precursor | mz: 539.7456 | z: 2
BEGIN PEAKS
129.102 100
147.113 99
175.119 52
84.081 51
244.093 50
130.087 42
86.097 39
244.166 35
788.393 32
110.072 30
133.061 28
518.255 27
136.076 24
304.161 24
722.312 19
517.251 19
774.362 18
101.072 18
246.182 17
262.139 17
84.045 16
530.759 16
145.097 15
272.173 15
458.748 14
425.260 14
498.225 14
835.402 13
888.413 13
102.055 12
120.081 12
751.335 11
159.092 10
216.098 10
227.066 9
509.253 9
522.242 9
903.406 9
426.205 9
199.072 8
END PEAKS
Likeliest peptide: DQISHC[Trioxidation]TVK (confidence 85%)
Mods: trioxidation on C6
Monoisotopic mass: 1077.4761 Da
Share of listed intensity explained: 54%
Backbone bonds with an ion: 5 of 8
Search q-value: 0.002
Protein match: E3 ubiquitin-protein ligase TRIM9 (TRIM9, Q9C026)
Position in protein: 351-359
Residues whose order the peaks leave open: D1-Q2, S4-H5, C6-T7
Peak identities: 84.045 = imm. Q-NH3; 84.081 = imm. K-NH3; 86.097 = imm. L/I; 101.072 = imm. Q; 110.072 = imm. H; 129.102 = y1-H2O; 130.087 = y1-NH3; 147.113 = y1; 216.098 = a2; 227.066 = b2-NH3; 244.093 = b2; 246.182 = y2; 498.225 = y4; 722.312 = y6; 835.402 = y7

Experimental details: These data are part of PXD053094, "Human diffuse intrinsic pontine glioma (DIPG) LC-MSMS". Sample origin: Homo sapiens. Conditions of this sample: material: anti-Flag immunoprecipitate from whole-cell lysate; extract: Flag affinity pull-down, SDS-PAGE gel bands. Protease for the digest: trypsin. MS instrument: Q Exactive HF | fragmentation: HCD.